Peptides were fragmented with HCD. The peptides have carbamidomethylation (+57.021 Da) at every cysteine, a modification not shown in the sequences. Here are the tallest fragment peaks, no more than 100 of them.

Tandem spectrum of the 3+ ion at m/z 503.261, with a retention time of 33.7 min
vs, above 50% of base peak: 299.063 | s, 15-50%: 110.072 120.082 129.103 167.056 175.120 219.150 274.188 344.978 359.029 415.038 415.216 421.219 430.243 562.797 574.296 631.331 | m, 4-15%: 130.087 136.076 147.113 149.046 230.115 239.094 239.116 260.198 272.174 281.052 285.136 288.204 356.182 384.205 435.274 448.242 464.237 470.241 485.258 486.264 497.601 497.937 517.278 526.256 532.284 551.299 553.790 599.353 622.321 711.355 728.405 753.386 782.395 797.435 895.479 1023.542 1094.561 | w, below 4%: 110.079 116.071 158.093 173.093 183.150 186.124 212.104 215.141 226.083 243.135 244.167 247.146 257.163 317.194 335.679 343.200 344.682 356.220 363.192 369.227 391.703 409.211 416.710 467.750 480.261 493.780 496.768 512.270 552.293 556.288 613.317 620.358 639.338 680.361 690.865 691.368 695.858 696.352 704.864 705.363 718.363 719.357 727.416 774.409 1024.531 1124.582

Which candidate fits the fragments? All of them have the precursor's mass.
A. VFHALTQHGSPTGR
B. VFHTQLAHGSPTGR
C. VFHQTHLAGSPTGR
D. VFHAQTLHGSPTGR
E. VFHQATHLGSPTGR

Answer: B
Matched ions (b and y): 14 for A, 22 for B, 15 for C, 14 for D and 12 for E.

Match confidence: fairly high, 90%
Marked peaks: 175.120 y1+ | 430.243 y4+ | 517.278 y5+ | 574.296 y6+ | 711.355 y7+ | 356.182 y7++ | 782.395 y8+ | 391.703 y8++ | 895.479 y9+ | 448.242 y9++ | 1023.542 y10+ | 512.270 y10++ | 1124.582 y11+ | 562.797 y11++ | 631.331 y12++ | 421.219 y12+++ | 704.864 y13++ | 470.241 y13+++ | 247.146 b2+ | 384.205 b3+ | 485.258 b4+ | 613.317 b5+ | 797.435 b7+ | 467.750 b8++ | 158.093 y1-NH3+ | 556.288 y6-H2O+ | 553.790 y11-H2O++ | 622.321 y12-H2O++ | 695.858 y13-H2O++ | 696.352 y13-NH3++ | 219.150 a2+ | 343.200 internal TQL | 480.261 internal HTQL | 110.072 imm(H) | 120.082 imm(F) | 705.363 y13++ 13C